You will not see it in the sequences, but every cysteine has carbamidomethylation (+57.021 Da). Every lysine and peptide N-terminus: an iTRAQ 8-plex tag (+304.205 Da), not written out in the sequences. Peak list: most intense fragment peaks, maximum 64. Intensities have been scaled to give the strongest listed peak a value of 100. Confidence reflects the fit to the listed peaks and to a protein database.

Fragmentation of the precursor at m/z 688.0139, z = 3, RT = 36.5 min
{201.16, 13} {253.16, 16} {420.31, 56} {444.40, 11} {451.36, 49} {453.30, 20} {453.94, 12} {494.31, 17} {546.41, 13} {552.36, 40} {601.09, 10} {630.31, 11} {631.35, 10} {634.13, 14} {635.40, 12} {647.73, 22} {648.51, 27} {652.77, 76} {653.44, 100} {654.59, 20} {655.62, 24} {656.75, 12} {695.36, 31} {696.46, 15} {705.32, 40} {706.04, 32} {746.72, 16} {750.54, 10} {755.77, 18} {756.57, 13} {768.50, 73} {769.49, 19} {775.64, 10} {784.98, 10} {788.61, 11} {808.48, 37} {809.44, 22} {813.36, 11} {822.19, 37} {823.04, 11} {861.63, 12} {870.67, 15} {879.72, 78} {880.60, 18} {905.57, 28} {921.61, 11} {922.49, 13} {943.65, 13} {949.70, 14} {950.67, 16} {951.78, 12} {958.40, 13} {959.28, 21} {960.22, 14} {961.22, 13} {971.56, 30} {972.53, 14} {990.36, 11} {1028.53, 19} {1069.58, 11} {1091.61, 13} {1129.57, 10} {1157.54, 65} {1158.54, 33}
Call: DGW(+31.99)LYGEHDTTK, probability 0.85
Modified residues: dioxidation on W3
Molecular formula: C77[13C]14H136N22[15N]2O30
Precursor error: -3.2 ppm
Explained intensity: 53%
Backbone bonds with an ion: 10 of 11
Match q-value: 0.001
Protein match: BAR/IMD domain-containing adapter protein 2-like 1 (Baiap2l1, Q3KR97)
Protein positions: 377-388
What each peak is:
653.44 y3
768.50 y4
1157.54 b7
420.31 b1
451.36 y1
705.32 b9^2
552.36 y2
822.19 y11^2
808.48 b4
1158.54 b7 M+1
695.36 b3
971.56 b5
905.57 y5
809.44 b4 M+1
654.59 y3 M+1
453.30 y5^2
1028.53 b6
769.49 y4 M+1
696.46 b3 M+1
972.53 b5 M+1
546.41 y7^2
1091.61 y7
635.40 y3-H2O

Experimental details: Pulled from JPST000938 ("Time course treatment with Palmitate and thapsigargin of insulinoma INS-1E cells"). Species sampled: Rattus rattus. The protein sample was treated with trypsin for digestion. Fragmentation was carried out by CID, with LTQ Orbitrap Velos as the instrument. Fragment m/z values are accurate only to about 0.5.